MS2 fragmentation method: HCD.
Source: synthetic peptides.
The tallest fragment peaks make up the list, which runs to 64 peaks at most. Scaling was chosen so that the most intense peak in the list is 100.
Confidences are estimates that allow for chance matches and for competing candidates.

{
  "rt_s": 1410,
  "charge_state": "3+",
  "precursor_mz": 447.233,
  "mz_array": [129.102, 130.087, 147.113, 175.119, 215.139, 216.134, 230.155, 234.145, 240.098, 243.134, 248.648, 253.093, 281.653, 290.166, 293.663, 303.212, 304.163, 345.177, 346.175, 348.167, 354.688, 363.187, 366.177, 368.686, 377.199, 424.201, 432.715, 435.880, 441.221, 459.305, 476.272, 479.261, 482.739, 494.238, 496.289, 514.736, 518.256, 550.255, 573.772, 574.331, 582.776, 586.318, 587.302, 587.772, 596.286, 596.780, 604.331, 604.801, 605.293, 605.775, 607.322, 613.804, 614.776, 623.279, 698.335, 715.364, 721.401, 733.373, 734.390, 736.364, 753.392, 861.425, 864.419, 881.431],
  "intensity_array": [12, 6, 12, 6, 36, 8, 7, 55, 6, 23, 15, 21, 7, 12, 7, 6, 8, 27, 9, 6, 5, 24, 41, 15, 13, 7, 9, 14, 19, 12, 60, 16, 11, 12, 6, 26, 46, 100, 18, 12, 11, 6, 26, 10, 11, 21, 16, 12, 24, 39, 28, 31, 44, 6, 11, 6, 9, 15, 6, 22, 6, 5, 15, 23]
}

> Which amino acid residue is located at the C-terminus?
The residue is lysine (K).

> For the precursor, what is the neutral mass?
In daltons, 1338.677, from (m/z − 1.00728) × 3.

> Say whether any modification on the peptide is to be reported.
Negative.

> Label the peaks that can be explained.
129.102 y1-H2O | 130.087 y1-NH3 | 147.113 y1 | 215.139 internal LE-CO | 216.134 y2-H2O | 234.145 y2 | 243.134 internal LE | 253.093 internal DH | 293.663 y5-H2O++ | 304.163 b5++ | 345.177 y3-H2O | 348.167 b3-H2O | 363.187 y3 | 366.177 b3 | 368.686 b6++ | 424.201 b7-NH3++ | 432.715 b7++ | 476.272 y4 | 479.261 b4 | 494.238 internal DHIQ | 586.318 y5-H2O | 587.302 y5-NH3 | 604.331 y5 | 604.801 y10-H2O++ | 605.293 y10-NH3++ | 607.322 b5 | 613.804 y10++ | 715.364 y6-H2O | 733.373 y6 | 736.364 b6 | 861.425 y7 | 864.419 b7

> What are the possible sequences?
LDHIQEQLESK (confidence 99%)